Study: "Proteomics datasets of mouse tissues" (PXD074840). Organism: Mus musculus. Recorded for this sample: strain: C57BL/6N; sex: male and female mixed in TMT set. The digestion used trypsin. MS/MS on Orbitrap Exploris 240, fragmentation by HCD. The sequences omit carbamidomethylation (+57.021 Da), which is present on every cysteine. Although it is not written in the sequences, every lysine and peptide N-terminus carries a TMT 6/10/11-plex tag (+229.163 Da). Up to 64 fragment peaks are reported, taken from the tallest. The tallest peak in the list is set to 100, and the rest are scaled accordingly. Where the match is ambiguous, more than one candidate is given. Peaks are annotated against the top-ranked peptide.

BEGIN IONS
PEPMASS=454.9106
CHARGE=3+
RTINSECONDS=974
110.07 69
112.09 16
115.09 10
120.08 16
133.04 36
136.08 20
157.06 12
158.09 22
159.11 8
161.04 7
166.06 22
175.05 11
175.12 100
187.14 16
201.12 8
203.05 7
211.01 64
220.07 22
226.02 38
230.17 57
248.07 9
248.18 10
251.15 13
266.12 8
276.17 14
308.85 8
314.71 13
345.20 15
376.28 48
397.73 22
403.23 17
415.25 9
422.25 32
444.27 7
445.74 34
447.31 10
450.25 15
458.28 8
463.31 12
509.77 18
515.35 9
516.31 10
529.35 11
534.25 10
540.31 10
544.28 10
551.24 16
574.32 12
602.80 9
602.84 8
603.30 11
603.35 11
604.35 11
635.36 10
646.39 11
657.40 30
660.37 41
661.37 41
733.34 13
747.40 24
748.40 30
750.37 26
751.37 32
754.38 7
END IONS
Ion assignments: y1 +R 175.12, y2 +T 276.17, y4 +EE 534.25, y8(2+) 509.77, b1 +D 345.20, b2 +L 458.28, b7(2+) 544.28, y1-NH3 158.09, immonium R-NH3 112.09, whole tag 230.17
Interpretation: DLQSREETR, 0.95
PTMs: only the fixed ones; Calculated mass: 1361.7102 Da; Intensity explained: 21%; Bonds covered: 5 of 8; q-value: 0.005; From protein: Protein NipSnap homolog 1 (Nipsnap1, O55125); Protein's organism: Mus musculus; Neutral mass: 1361.710 Da; Order taken from the database: Q3-R5